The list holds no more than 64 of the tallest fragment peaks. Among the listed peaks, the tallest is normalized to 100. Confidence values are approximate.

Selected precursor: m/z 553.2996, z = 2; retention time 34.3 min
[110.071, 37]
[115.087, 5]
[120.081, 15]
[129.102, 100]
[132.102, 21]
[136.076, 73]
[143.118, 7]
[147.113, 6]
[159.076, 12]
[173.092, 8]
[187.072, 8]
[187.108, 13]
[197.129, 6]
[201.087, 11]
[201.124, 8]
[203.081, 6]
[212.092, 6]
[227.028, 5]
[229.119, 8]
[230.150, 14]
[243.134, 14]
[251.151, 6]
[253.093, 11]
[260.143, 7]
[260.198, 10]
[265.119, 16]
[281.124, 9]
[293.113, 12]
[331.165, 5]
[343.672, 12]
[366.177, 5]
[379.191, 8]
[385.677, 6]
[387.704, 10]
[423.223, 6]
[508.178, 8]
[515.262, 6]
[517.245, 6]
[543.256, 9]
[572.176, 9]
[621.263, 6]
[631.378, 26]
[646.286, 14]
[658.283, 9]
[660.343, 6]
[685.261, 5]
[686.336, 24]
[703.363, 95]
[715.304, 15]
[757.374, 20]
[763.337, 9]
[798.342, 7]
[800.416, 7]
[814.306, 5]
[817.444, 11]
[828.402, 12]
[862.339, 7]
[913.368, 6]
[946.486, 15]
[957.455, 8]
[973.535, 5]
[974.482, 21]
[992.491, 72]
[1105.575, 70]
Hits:
#1 GEMKAEVTKL - high
Theoretical neutral mass: 1104.5849 Da; Matched intensity: 7%; Bonds covered: 5 of 9; Taxon: Homo sapiens; Measured neutral mass: 1104.585 Da
Assignments: 132.102 [y1+], 159.076 [a2+], 187.072 [b2+], 260.198 [y2+], 517.245 [b5+], 646.286 [b6+]
Probable second peptide in the scan: YEIHDGM[Oxidation]NL, charge 2, m/z 554.24; its peaks: 293.113 [b2+], 543.256 [b4+], 658.283 [b5+], 715.304 [b6+], 862.339 [b7+]

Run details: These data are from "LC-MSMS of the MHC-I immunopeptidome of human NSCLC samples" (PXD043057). Biological source: Homo sapiens. Sample details: material: lung tumor tissue; clinical group: non-small cell lung carcinoma; extract: MHC class I immunoprecipitation (W6/32), eluted peptides. Enzyme field: none; sample not digested. The mass spectrometer was orbitrap.